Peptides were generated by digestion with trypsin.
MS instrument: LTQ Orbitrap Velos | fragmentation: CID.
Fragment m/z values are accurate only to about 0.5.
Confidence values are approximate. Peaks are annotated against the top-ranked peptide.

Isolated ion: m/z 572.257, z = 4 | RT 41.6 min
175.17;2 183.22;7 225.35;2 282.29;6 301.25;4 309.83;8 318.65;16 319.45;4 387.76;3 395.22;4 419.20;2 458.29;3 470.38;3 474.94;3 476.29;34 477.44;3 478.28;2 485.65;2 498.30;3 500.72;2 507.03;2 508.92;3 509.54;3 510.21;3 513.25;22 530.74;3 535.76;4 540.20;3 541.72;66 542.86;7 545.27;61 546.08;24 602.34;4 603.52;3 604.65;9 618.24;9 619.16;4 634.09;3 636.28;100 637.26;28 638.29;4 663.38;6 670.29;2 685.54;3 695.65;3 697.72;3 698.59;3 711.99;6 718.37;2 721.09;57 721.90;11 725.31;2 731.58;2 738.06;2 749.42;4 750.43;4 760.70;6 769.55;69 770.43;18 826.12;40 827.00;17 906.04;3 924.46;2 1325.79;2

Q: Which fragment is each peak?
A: 419.20 y4; 476.29 y5; 636.28 y6; 318.65 y6^2+; 749.42 y7; 1325.79 b10; 663.38 b10^2+; 721.09 b11^2+; 769.55 b12^2+; 513.25 b12^3+; 826.12 b13^2+; 906.04 b14^2+; 604.65 b14^3+; 301.25 y3-NH3; 458.29 y5-H2O; 618.24 y6-H2O; 477.44 y5 isotope; 619.16 y6-H2O isotope; 637.26 y6 isotope

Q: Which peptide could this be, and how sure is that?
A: SHLFFC(cam)TREM(ox)DPIC(cam)GTNGK
Assignment confidence: very high
Close rivals: none found